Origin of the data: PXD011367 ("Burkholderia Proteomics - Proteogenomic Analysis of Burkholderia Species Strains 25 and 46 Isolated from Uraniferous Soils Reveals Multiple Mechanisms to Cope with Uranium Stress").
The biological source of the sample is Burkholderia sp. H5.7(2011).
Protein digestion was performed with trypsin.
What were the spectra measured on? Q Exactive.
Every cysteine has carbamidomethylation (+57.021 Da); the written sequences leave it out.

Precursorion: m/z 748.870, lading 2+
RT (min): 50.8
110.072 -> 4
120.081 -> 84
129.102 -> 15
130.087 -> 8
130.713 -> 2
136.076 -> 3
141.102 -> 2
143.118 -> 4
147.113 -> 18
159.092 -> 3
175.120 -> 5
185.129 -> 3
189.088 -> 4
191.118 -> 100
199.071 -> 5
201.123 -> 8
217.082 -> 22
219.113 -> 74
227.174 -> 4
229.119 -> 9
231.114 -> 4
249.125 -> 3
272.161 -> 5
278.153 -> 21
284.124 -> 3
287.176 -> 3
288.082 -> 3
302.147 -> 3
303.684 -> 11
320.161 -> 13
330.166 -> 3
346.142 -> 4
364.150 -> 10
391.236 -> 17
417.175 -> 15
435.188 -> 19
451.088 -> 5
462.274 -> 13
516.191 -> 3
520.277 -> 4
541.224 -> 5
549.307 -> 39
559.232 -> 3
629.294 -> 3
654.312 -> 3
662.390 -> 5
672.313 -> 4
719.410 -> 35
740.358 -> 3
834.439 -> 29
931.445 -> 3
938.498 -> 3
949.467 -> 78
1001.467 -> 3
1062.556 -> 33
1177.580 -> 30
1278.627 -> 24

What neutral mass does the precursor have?
Take the m/z, subtract 1.00728, multiply what remains by 2, and you get 1495.725 Da.

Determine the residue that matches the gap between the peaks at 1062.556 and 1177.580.
Peak-to-peak difference 115.024; matches aspartate (D), residue mass 115.027.

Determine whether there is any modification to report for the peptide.
No, nothing to report.

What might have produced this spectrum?
* AFTDIDDGISALMK 99%

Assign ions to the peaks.
imm. F 120.081
y1-H2O 129.102
y1-NH3 130.087
y1 147.113
int AL 185.129
int TD-CO 189.088
a2 191.118
int TD-H2O 199.071
int IS 201.123
int TD 217.082
b2 219.113
int DI 229.119
int FT-H2O 231.114
int FT 249.125
int ISA 272.161
y2 278.153
int DDG 288.082
b3-H2O 302.147
b3 320.161
int TDI 330.166
int FTD-H2O 346.142
int FTD 364.150
y3 391.236
b4-H2O 417.175
b4 435.188
y4 462.274
y5 549.307
y6 662.390
y7 719.410
parent-NH3++ 740.358
y8 834.439
y9 949.467
y10 1062.556
y11 1177.580
y12 1278.627